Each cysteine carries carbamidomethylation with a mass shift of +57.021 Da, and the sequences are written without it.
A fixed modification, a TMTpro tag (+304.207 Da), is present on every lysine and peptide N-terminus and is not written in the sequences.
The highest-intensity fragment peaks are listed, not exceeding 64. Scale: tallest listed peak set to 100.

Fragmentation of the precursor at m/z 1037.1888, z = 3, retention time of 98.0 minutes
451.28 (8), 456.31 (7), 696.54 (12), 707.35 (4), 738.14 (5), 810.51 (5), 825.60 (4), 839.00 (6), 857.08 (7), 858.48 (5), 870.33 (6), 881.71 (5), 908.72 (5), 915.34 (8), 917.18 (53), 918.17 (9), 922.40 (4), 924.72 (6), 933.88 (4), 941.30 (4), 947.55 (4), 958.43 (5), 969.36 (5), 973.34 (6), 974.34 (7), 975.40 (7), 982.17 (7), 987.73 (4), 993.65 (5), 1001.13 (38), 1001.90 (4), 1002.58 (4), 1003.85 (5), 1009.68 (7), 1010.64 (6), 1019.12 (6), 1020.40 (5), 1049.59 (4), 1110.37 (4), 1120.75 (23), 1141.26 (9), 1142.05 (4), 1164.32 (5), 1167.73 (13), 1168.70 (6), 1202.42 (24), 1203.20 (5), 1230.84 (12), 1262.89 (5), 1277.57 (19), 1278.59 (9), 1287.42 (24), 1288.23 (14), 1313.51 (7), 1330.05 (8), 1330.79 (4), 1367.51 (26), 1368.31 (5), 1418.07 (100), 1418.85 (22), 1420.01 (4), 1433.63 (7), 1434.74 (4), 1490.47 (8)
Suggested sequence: NELVQLYQVGEVRPFYYGLCTPC, high
Modifications: only the fixed ones
Formula: C135[13C]7H214N32[15N]2O40S2
Calculated mass: 3108.5374 Da
Error: +2.3 ppm
Share of listed intensity explained: 49%
Bonds covered: 9 of 22
Source protein: Beta-1,4-glucuronyltransferase 1 (B4GAT1, O43505)
Observed mass: 3108.545 Da
Specificity: one end was not made by the enzyme
Stretches of unproven order: N1-V9, G10-V12, P14-Y16, P22-C23
Peak labels:
451.28 8 n/a
456.31 7 n/a
696.54 12 b9 2+
707.35 4 y6
738.14 5 n/a
810.51 5 n/a
825.60 4 n/a
839.00 6 b12 2+
857.08 7 n/a
858.48 5 n/a
870.33 6 y7
881.71 5 n/a
908.72 5 n/a
915.34 8 n/a
917.18 53 b13 2+
918.17 9 n/a
922.40 4 n/a
924.72 6 n/a
933.88 4 n/a
941.30 4 n/a
947.55 4 n/a
958.43 5 n/a
969.36 5 n/a
973.34 6 n/a
974.34 7 n/a
975.40 7 n/a
982.17 7 n/a
987.73 4 n/a
993.65 5 n/a
1001.13 38 n/a
1001.90 4 n/a
1002.58 4 n/a
1003.85 5 n/a
1009.68 7 n/a
1010.64 6 n/a
1019.12 6 n/a
1020.40 5 n/a
1049.59 4 n/a
1110.37 4 n/a
1120.75 23 b16 2+
1141.26 9 n/a
1142.05 4 n/a
1164.32 5 n/a
1167.73 13 n/a
1168.70 6 n/a
1202.42 24 b17 2+
1203.20 5 n/a
1230.84 12 b18 2+
1262.89 5 n/a
1277.57 19 y10
1278.59 9 y10 13C
1287.42 24 b19 2+
1288.23 14 n/a
1313.51 7 n/a
1330.05 8 n/a
1330.79 4 n/a
1367.51 26 b20 2+
1368.31 5 n/a
1418.07 100 b21 2+
1418.85 22 n/a
1420.01 4 n/a
1433.63 7 y11
1434.74 4 y11 13C
1490.47 8 n/a

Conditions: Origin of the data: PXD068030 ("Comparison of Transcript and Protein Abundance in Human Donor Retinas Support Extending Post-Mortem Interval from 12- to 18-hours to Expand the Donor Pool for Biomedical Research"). Material from Homo sapiens was analysed. Experimental condition: material: retina (macular punch inferior to fovea); mixed in multiplex: post-mortem interval 12 h and 18 h, 7 donors; fraction: high pH fraction 30% acetonitrile. The digest was prepared with trypsin. The peptide ions were fragmented by CID; the mass spectrometer was Orbitrap Eclipse. The fragment scans are low resolution (about ±0.5 m/z).